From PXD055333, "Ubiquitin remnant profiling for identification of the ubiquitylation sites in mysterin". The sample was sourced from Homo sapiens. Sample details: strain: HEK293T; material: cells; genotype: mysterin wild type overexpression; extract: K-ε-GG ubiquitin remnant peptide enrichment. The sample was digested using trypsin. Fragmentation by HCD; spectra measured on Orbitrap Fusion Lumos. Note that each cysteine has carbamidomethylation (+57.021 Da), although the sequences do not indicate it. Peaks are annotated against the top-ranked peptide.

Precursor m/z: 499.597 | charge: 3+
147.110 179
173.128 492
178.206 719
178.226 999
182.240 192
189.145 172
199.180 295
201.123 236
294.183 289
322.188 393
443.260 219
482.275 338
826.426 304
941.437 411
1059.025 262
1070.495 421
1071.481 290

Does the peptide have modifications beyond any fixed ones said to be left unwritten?
Yep: a diglycine remnant of ubiquitin on K8.

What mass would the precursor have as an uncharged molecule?
The neutral mass is 1495.769 Da, from (m/z − 1.00728) × 3.

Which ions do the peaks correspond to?
  322.188 y(2) +FR
  826.426 y(5) +FK(+114.04)D
  941.437 y(6) +D
  1070.495 y(7) +E
  201.123 b(2) +LS
  173.128 a(2)

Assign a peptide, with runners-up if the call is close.
LSLLEDFK(+114.04)DFR
How sure: very strong

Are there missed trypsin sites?
No, none.

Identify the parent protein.
Centrosomal protein of 128 kDa (CEP128, Q6ZU80), residues 976 to 986.

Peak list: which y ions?
y2, y5, y6 and y7.

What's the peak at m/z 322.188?
Ion y(2) is the peak at m/z 322.188: the last 2 residues (FR), charge 1+.